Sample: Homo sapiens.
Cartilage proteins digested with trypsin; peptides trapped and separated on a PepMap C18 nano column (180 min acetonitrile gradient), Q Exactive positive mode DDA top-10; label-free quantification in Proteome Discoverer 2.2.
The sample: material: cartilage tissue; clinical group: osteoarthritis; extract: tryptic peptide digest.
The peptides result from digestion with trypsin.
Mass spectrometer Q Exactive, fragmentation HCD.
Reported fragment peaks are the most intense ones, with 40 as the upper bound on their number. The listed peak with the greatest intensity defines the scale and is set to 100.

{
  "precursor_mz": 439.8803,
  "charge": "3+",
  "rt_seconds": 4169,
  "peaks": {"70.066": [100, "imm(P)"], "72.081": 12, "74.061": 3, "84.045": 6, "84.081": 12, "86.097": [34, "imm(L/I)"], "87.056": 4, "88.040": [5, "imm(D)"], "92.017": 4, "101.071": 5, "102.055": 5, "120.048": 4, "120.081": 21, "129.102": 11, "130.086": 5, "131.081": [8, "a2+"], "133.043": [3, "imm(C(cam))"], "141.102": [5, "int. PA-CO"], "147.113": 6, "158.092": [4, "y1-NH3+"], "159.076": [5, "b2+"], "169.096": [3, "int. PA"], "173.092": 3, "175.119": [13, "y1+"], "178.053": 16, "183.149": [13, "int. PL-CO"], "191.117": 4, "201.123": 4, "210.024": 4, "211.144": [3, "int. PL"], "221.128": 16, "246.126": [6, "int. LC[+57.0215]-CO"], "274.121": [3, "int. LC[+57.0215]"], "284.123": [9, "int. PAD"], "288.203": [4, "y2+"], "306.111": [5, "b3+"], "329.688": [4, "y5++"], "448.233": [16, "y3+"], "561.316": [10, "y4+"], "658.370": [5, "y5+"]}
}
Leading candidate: SAM[+15.9949]PADAPLC[+57.0215]LR
Match confidence: very strong, 99%
Next best: none
PTMs: oxidation on M3 and carbamidomethylation on C10
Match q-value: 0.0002
Taxon: Homo sapiens
Residues whose order the peaks leave open: S1-A2, P4-A7